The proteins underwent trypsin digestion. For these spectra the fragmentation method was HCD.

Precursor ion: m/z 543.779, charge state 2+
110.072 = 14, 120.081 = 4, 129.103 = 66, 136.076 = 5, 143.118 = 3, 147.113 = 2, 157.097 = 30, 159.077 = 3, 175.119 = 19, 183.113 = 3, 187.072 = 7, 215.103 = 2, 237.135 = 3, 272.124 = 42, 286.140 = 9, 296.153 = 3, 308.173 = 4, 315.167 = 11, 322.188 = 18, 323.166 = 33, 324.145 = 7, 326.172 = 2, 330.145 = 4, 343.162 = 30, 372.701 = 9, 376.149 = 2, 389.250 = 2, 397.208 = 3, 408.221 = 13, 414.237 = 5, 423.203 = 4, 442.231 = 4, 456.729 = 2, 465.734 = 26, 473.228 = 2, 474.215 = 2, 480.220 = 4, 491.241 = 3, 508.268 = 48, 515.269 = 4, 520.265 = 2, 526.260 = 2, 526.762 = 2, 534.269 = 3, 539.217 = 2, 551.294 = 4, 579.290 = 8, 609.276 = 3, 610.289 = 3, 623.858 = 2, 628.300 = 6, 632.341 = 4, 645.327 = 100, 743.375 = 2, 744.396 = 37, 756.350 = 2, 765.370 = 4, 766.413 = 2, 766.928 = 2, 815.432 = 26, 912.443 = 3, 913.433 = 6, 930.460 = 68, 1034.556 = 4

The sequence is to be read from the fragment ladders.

The neutral mass calculated from the precursor m/z 543.779 and charge 2+ is 1085.543 Da.

y series, read from the C-terminus, beginning at water plus a proton (19.018):
y1 175.119: +156.101 = R
y2 322.188: +147.069 = F
y3 508.268: +186.080 = W
y4 645.327: +137.059 = H
y5 744.396: +99.069 = V
y6 815.432: +71.036 = A
y7 930.460: +115.028 = a mass that would fit D
How far from the last y ion to MH+? 156.09 = perhaps R, or G + V (order unknown)

b ions read from the N-terminal end; the starting point is a proton (1.007):
b(n) 157.097: +156.090 = perhaps R, or G + V (order unknown)
b(n) 272.124: +115.027 = a mass that would fit D
b(n) 343.162: +71.038 = A
b(n) 442.231: +99.069 = V
b(n) 579.290: +137.059 = H
b(n) 765.370: +186.080 = W
b(n) 912.443: +147.073 = F
Gap between the last b ion and the whole peptide (MH+, less water): 156.10 = R

Result: {156.090}{115.027}AVHWFR, incomplete where a mass is shown.

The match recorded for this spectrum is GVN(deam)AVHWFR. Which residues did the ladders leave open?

Gap 156.090 -> GV (156.090)
Gap 115.027 -> N(deam) (115.027)
The whole peptide comes to 1085.541 Da, against 1085.543 measured.

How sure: 99%
Fragment ions: imm. H at 110.072, imm. F at 120.081, a2 at 129.103, b2 at 157.097, N(deam)A-CO internal at 159.077, y1 at 175.119, N(deam)A internal at 187.072, VN(deam) internal at 215.103, VH internal at 237.135, b3 at 272.124, VN(deam)A internal at 286.140, HW-CO internal at 296.153, AVH internal at 308.173, a4 at 315.167, y2 at 322.188, y4²⁺ at 323.166, HW internal at 324.145, b4 at 343.162, y5²⁺ at 372.701, y6²⁺ at 408.221, a5 at 414.237, b5 at 442.231, y7²⁺ at 465.734, y3-NH3 at 491.241, y3 at 508.268, y8²⁺ at 515.269, a6 at 551.294, b6 at 579.290, y4-NH3 at 628.300, y4 at 645.327, y5 at 744.396, b7 at 765.370, y6 at 815.432, b8 at 912.443, y7-NH3 at 913.433, y7 at 930.460